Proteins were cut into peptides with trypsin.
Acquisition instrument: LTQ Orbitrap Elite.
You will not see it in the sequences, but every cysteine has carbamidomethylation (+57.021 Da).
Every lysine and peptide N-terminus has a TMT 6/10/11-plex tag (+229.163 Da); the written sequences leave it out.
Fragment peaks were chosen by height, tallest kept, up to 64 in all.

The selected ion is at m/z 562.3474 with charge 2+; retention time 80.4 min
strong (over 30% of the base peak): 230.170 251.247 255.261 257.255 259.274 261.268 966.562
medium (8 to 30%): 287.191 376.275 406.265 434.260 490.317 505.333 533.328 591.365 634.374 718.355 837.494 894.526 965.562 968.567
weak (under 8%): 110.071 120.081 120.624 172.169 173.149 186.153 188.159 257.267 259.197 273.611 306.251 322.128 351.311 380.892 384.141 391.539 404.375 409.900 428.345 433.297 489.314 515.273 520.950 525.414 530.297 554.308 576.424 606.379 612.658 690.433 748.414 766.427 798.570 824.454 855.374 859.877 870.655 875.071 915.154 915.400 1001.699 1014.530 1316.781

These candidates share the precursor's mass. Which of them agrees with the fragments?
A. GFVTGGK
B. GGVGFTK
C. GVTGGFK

It's A: GFVTGGK.

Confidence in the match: very strong, 99%
Ion assignments:
120.081 → imm(F)
230.170 → tag ion
259.197 → a1
287.191 → b1
376.275 → y1
406.265 → a2
433.297 → y2
434.260 → b2
490.317 → y3
505.333 → a3
533.328 → b3
591.365 → y4
606.379 → a4
634.374 → b4
690.433 → y5
748.414 → b6
837.494 → y6